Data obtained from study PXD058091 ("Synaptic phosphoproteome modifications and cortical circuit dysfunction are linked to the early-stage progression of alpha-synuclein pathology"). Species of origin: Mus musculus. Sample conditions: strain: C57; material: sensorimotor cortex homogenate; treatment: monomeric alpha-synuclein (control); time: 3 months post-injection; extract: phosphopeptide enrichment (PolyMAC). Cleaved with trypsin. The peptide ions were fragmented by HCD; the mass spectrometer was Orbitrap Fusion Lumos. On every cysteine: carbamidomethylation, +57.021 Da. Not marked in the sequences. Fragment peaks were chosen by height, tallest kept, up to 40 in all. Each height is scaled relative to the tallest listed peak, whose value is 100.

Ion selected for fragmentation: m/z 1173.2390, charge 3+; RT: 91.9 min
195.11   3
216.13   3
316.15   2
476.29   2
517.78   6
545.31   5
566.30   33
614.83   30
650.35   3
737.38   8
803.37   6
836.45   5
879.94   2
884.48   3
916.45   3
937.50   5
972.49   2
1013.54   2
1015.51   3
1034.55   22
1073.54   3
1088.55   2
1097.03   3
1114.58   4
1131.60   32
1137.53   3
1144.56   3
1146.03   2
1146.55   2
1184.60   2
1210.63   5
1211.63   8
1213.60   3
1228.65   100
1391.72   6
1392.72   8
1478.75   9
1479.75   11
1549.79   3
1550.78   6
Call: ISKFS(ph)PIEEAKDVESDLASYPPPTVSSSLTSR
Estimated confidence: 0.75
Close rivals: IS(ph)KFSPIEEAKDVESDLASYPPPTVSSSLTSR 0.15
Localization is not certain.
Protein: Protein bassoon (Bsn, O88737); Precursor neutral mass: 3516.695 Da
Annotated peaks (top candidate): 195.11 is internal PP, 216.13 is internal SK, 316.15 is internal VES, 476.29 is b4, 517.78 is y10^2, 545.31 is b5-H3PO4, 566.30 is y11^2, 614.83 is y12^2, 650.35 is y6, 737.38 is y7, 836.45 is y8, 937.50 is y9, 1013.54 is b9-H3PO4, 1034.55 is y10, 1114.58 is y11-NH3, 1131.60 is y11, 1210.63 is y12-H2O, 1211.63 is y12-NH3, 1228.65 is y12, 1391.72 is y13, 1392.72 is y13 isotope, 1478.75 is y14, 1479.75 is y14 isotope, 1549.79 is y15, 1550.78 is y15 isotope